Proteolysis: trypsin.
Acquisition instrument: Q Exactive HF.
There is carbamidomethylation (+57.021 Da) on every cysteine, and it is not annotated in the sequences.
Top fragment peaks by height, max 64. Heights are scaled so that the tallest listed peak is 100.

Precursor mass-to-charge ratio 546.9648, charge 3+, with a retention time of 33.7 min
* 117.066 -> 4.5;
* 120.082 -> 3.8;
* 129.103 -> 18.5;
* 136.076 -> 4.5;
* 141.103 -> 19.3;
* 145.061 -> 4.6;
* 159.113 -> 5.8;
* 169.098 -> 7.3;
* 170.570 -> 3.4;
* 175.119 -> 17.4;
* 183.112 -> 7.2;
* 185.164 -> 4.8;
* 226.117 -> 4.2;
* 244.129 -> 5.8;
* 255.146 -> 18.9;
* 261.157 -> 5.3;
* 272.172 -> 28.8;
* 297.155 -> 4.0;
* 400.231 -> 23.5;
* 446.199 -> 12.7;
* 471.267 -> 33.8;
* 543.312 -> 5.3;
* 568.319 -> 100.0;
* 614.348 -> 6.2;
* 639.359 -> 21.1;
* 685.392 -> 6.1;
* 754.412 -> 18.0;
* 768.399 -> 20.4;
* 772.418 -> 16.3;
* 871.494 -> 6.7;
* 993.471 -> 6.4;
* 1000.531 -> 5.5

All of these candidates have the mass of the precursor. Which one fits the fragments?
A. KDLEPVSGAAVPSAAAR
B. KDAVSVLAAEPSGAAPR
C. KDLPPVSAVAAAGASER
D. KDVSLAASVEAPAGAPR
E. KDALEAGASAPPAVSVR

Candidate D.

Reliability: firm
Peak assignments: 175.119 is y1 | 272.172 is y2 | 400.231 is y4 | 471.267 is y5 | 568.319 is y6 | 639.359 is y7 | 768.399 is y8 | 244.129 is b2 | 543.312 is b5 | 614.348 is b6 | 685.392 is b7 | 772.418 is b8 | 871.494 is b9 | 1000.531 is b10 | 255.146 is y2-NH3 | 226.117 is b2-H2O | 754.412 is b8-H2O | 141.103 is internal AP-CO | 169.098 is internal AP | 297.155 is internal APAG